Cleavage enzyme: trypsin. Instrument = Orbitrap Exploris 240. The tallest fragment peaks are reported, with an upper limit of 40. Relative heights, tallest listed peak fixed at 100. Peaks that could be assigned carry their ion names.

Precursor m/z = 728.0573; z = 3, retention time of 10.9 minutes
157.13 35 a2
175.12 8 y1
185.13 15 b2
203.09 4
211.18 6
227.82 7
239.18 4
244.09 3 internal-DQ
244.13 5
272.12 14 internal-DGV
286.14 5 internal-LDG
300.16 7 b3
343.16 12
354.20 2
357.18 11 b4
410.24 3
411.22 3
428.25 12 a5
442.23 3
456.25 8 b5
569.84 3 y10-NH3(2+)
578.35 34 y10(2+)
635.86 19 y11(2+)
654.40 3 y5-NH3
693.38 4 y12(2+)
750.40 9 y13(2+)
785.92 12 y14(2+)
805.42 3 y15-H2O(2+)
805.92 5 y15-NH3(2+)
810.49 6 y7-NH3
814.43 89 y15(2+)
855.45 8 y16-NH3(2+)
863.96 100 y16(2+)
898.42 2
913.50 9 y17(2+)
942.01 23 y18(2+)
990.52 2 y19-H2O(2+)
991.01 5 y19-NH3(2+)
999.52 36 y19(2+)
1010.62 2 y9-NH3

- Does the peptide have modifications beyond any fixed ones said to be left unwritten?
  Nope.

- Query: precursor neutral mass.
  It is 2181.150 Da, since (m/z − 1.00728) × 3 gives that value.

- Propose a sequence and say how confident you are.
  ALDGVVGANDDQTVGVNILRR (confidence 0.99)

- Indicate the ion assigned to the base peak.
  What appears at m/z 863.96 is y16(2+), namely the last 16 residues (VGANDDQTVGVNILRR), charge 2+.

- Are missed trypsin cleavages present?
  n = 1; after R20.

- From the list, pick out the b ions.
  b2, b3, b4 and b5.